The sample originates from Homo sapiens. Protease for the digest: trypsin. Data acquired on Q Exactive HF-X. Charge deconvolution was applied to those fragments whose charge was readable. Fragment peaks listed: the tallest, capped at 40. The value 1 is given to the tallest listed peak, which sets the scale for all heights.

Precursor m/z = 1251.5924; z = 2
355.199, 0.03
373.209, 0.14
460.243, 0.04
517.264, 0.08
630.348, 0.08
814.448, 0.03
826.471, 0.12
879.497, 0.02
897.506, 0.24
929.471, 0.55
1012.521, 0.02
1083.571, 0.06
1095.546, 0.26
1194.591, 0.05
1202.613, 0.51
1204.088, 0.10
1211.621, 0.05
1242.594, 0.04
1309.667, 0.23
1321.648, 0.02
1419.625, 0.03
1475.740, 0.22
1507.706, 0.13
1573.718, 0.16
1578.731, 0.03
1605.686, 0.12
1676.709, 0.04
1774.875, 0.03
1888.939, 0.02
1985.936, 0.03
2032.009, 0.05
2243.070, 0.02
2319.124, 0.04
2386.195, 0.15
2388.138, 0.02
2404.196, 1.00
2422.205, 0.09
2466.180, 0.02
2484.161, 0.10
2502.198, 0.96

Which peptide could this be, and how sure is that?
LEQTSVRDPS(+79.97)PEADAPVLGSPEK (confidence 0.99)

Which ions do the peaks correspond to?
| m/z | ion |
|---|---|
| 355.20 | y3-H2O+ |
| 373.21 | y3+ |
| 460.24 | y4+ |
| 517.26 | y5+ |
| 630.35 | y6+ |
| 814.45 | b7+ |
| 826.47 | y8+ |
| 879.50 | y9-H2O+ |
| 897.51 | y9+ |
| 929.47 | b8+ |
| 1083.57 | y11+ |
| 1095.55 | b10-H3PO4+ |
| 1202.61 | precursor-H3PO4++ |
| 1242.59 | precursor-H2O++ |
| 1309.67 | y13+ |
| 1321.65 | b12-H3PO4+ |
| 1419.63 | b12+ |
| 1475.74 | y15-H3PO4+ |
| 1507.71 | b14-H3PO4+ |
| 1573.72 | y15+ |
| 1578.73 | b15-H3PO4+ |
| 1605.69 | b14+ |
| 1676.71 | b15+ |
| 1774.88 | b17-H3PO4+ |
| 1985.94 | b18+ |
| 2032.01 | b20-H3PO4+ |
| 2502.20 | precursor+ |

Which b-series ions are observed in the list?
b7, b8, b12, b14, b15 and b18.

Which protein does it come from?
Protein CASC3 (CASC3, O15234), residues 354 to 376.